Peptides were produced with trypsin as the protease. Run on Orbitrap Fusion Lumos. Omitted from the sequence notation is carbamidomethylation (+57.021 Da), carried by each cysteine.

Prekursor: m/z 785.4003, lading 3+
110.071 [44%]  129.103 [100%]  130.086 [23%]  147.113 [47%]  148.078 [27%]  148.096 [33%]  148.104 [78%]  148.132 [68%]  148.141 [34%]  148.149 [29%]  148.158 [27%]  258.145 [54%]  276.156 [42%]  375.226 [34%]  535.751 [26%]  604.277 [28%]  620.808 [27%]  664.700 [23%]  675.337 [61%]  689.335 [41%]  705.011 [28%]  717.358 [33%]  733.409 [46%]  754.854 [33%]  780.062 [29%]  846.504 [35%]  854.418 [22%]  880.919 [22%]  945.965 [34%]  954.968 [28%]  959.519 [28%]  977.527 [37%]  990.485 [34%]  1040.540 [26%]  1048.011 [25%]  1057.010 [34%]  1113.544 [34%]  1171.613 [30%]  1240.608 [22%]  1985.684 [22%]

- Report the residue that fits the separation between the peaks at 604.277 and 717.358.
  It works out to 113.081, which fits leucine or isoleucine (L/I) (residue mass 113.084).

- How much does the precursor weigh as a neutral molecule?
  Taking the proton mass 1.00728 off the m/z and then multiplying by 3 gives 2353.179 Da.

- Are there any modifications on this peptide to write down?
  The answer is no.

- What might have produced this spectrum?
  #1 KLCSDIHDTLGHMLSSLAVEK, probability 0.99

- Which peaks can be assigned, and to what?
  H immonium at 110.071 | y(1)-H2O at 129.103 | y(1)-NH3 at 130.086 | y(1) at 147.113 | y(2)-H2O at 258.145 | y(2) at 276.156 | y(3) at 375.226 | b(9)^2 at 535.751 | b(5) at 604.277 | b(11)^2 at 620.808 | b(12)^2 at 689.335 | y(19)^3 at 705.011 | b(6) at 717.358 | y(7) at 733.409 | b(13)^2 at 754.854 | y(8) at 846.504 | b(7) at 854.418 | b(17)-H2O^2 at 945.965 | b(17)^2 at 954.968 | y(9)-H2O at 959.519 | y(9) at 977.527 | b(18)^2 at 990.485 | y(19)-H2O^2 at 1048.011 | y(19)^2 at 1057.010 | y(20)^2 at 1113.544 | y(11) at 1171.613 | b(11) at 1240.608